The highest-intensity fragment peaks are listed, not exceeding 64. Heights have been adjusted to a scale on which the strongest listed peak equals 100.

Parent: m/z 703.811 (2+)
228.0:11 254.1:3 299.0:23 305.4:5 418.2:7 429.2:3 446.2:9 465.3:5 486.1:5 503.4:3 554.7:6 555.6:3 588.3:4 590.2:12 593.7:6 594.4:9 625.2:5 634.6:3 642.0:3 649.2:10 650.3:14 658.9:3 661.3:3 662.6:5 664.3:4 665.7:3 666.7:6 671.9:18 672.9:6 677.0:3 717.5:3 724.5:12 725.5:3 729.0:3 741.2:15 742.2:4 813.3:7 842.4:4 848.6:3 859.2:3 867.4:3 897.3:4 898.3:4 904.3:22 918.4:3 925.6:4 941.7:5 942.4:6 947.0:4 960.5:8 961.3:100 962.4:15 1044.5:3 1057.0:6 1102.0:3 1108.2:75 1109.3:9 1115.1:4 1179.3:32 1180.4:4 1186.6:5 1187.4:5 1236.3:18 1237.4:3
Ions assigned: y8+ 961.3; y9+ 1108.2; y10+ 1179.3; b3+ 299.0; y7+ 904.3; y11+ 1236.3; y6+ 741.2; y8+ isotope 962.4; y10++ 590.2; b2+ 228.0; b4+ 446.2; y5+ 594.4; y9+ isotope 1109.3; a4+ 418.2; b7+ 813.3; b8+ 942.4; y9++ 554.7; y4+ 465.3; y10+ isotope 1180.4; y6+ isotope 742.2; y11+ isotope 1237.4; b5+ 503.4
Proposed sequence: [Carbamidomethyl]-IGAFGYM[Oxidation]EC[Carbamidomethyl]SAK
Probability correct: 0.75
Neutral mass: 1405.607 Da

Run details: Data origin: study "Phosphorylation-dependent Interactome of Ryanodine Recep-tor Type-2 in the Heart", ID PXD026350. This sample is of Mus musculus origin. The study maps proteins that bind the cardiac ryanodine receptor RyR2 in mouse ventricles and asks how phosphorylation at serine 2814 changes these interactions. Wild-type ventricular lysates were pulled down with anti-RyR2 antibody, IgG isotype control or beads only. Parallel anti-RyR2 pull-downs were done from wild-type, S2814A (non-phosphorylatable) and S2814D (phosphomimetic) knock-in mice. Conditions of this sample: material: heart ventricle lysate. Digested with trypsin. Instrument used: LTQ Orbitrap Discovery. Fragmentation used: CID. Fragment m/z values are accurate only to about 0.5.